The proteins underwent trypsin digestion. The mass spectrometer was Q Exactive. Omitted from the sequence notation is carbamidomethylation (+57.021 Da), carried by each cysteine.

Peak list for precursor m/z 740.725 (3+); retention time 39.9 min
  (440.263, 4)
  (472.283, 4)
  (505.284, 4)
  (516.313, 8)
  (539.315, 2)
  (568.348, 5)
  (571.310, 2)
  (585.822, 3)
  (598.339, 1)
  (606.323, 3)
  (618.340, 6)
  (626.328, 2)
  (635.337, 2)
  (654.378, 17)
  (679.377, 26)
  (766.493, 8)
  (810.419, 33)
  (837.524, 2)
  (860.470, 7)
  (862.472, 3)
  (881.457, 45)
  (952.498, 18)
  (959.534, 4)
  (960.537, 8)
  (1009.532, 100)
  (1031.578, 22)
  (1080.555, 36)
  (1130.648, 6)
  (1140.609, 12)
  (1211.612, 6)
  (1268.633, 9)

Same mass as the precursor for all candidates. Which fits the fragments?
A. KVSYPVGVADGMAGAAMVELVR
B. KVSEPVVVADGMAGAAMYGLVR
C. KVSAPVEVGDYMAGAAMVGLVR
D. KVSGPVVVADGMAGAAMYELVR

Option D.

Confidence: 99%
Marked peaks: b11++ 505.284, y4 516.313, b6 568.348, b13++ 606.323, b14-NH3++ 626.328, y5 679.377, b8 766.493, y6 810.419, b9 837.524, y7 881.457, y8 952.498, y9 1009.532, y10 1080.555, b12 1140.609, y11 1211.612, y12 1268.633